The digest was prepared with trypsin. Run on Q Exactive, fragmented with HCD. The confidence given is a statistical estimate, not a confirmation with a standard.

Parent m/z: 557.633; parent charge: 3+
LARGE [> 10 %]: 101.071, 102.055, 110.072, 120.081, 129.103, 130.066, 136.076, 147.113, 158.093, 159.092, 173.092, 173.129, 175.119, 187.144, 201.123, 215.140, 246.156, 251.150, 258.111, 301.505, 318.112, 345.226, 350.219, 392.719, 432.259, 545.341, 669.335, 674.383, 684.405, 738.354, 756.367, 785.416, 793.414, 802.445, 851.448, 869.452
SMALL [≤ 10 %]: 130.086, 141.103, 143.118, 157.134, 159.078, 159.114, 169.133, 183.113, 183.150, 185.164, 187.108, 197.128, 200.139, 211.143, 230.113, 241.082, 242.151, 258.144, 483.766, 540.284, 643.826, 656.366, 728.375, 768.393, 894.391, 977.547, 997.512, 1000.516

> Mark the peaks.
175.12 = y1+ +R; 246.16 = y2+ +A; 345.23 = y3+ +V; 432.26 = y4+ +S; 545.34 = y5+ +L; 674.38 = y6+ +E; 802.45 = y7+ +Q; 251.15 = b2+ +LH; 350.22 = b3+ +V; 669.34 = b6+ +FGD; 756.37 = b7+ +S; 869.45 = b8+ +L; 997.51 = b9+ +Q; 158.09 = y1-NH3+; 785.42 = y7-NH3+; 392.72 = y7-H2O++; 738.35 = b7-H2O+; 851.45 = b8-H2O+; 728.38 = a7+; 159.11 = internal SV-CO; 173.13 = internal SL-CO; 183.11 = internal SL-H2O; 187.11 = internal SV; 201.12 = internal SL; 230.11 = internal QE-CO; 242.15 = internal LQ; 258.11 = internal QE; 258.14 = internal SVA; 101.07 = immonium Q; 102.06 = immonium E; 110.07 = immonium H; 120.08 = immonium F

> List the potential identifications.
LHVFGDSLQELSVAR
How sure: 0.99

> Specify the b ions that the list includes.
b2, b3, b6, b7, b8 and b9.

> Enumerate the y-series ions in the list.
y1, y2, y3, y4, y5, y6 and y7.

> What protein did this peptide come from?
Distal membrane-arm assembly complex protein 2 (DMAC2, A0A8V0XZC5, Gallus gallus), residues 161 to 175.

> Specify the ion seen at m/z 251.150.
The signal at m/z 251.150 corresponds to b2+, namely the first 2 residues (LH), charge 1+.